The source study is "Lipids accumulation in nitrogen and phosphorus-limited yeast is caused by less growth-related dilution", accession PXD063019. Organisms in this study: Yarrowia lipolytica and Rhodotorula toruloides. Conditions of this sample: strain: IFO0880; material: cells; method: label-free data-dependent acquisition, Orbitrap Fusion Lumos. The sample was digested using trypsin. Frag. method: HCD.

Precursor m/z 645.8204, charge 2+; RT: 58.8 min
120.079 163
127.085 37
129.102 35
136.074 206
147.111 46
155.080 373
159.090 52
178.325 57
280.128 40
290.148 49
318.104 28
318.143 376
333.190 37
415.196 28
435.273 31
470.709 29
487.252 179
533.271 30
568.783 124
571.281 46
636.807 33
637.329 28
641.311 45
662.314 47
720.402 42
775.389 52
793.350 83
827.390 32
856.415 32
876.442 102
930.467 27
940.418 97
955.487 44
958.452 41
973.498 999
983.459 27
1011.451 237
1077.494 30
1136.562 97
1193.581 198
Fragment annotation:
y1: 147.111
y2: 333.190
y4: 533.271
y5: 662.314
y6: 775.389
y7: 876.442
y8: 973.498
y8^2: 487.252
y9: 1136.562
y9^2: 568.783
y10: 1193.581
b2: 155.080
b3: 318.143
b4: 415.196
b9: 958.452
y1-18: 129.102
y8-18: 955.487
a2: 127.085
a3: 290.148
precursor-18^2: 636.807
internal-PTIEEA: 641.311
imm(Y): 136.074
imm(W): 159.090
Match: PGYPTIEEAWK - almost certain, 99%
Molecular formula: C61H87N13O18; Calculated mass: 1289.6292 Da; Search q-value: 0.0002; Source protein: BY PROTMAP: gi|472587808|gb|EMS25304.1| indole-3-acetaldehyde reductase (NADPH) [Rhodosporidium toruloides NP11] gi|647398869|emb|CDR43119.1| RHTO0S07e08504g1_1 [Rhodosporidium toruloides] (FGENESH: predicted gene_7.284, A0A0K3CGF4); Protein positions: 118-128; Taxon: Rhodotorula toruloides; Neutral mass: 1289.626 Da; Residues the ladder does not order: E8-A9